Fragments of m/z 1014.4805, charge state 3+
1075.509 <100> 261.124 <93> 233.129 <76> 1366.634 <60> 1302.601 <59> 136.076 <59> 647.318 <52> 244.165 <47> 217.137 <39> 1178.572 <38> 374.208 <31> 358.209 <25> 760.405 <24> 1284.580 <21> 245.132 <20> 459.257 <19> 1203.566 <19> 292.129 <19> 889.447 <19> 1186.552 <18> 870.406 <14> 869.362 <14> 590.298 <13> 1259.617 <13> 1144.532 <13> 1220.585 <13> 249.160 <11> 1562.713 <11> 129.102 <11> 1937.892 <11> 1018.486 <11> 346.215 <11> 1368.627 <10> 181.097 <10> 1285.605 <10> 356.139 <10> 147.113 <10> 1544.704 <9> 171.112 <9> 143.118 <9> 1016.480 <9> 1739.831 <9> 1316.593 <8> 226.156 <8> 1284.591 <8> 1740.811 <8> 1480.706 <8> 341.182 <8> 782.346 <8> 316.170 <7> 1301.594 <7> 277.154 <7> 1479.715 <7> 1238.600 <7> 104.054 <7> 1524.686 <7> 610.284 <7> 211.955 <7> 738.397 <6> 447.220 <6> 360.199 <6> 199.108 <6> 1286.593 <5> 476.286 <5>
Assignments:
- 147.113: y1 +K
- 244.165: y2 +P
- 358.209: y3 +N
- 459.257: y4 +T
- 590.298: y5 +M
- 647.318: y6 +G
- 760.405: y7 +L
- 889.447: y8 +E
- 1018.486: y9 +E
- 1075.509: y10 +G
- 1203.566: y11 +Q
- 1366.634: y12 +Y
- 1479.715: y13 +I
- 1739.831: y15 +PY
- 245.132: b2 +ML
- 316.170: b3 +A
- 738.397: b7
- 1016.480: b9 +MM[Oxidation]
- 1144.532: b10 +Q
- 1302.601: b12 +GT
- 1562.713: b14 +PY
- 129.102: y1-H2O
- 226.156: y2-H2O
- 341.182: y3-NH3
- 1186.552: y11-NH3
- 1238.600: b12-CH4SO
- 1284.591: b12-H2O
- 1544.704: b14-H2O
- 217.137: a2
- 143.118: LG-CO internal
- 171.112: LG internal
- 181.097: TP-H2O internal
- 199.108: TP internal
- 233.129: PY-CO internal
- 249.160: YI-CO internal
- 261.124: PY internal
- 277.154: YI internal
- 292.129: YQ internal
- 374.208: PYI internal
- 104.054: imm. M
- 136.076: imm. Y
- 1285.605: b12-H2O iso1
ID: MLATAIHMM[Oxidation]QGTPYIYQGEELGMTNPK, 60% or MLATAIHM[Oxidation]MQGTPYIYQGEELGMTNPK, 40%
Too few site-determining ions to place the modification firmly.
Taxon: Bacillus subtilis
Neutral mass: 3040.420 Da

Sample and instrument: Sample origin: Bacillus subtilis subsp. subtilis str. 168. The sample: strain: 168. Digestion: trypsin. Acquired on Q Exactive.